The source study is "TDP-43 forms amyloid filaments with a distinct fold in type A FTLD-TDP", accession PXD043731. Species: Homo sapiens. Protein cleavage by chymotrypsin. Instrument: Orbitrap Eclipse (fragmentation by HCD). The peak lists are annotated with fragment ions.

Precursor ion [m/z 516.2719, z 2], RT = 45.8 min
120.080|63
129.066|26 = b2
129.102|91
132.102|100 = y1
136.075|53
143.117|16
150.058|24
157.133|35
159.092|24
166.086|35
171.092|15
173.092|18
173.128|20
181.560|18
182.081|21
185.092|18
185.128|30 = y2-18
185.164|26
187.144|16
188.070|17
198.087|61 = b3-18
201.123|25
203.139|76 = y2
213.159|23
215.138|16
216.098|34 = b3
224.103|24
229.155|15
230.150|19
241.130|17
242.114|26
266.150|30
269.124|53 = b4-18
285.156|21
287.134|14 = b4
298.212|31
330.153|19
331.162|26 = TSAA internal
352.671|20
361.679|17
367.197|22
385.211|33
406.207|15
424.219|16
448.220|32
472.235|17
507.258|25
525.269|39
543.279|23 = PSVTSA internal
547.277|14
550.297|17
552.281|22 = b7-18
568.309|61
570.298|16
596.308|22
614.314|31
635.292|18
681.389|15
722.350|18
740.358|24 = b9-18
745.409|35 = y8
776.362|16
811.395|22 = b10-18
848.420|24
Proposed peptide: GASAPSVTSAAL, probability 0.99
Elemental formula: C43H74N12O17; Theoretical neutral mass: 1030.5295 Da; Mass error: -0.2 ppm; Matched intensity: 30%; Bonds covered: 5 of 11; Source protein: Aflatoxin B1 aldehyde reductase member 2 (AKR7A2, O43488); Taxon: Homo sapiens; Observed mass: 1030.529 Da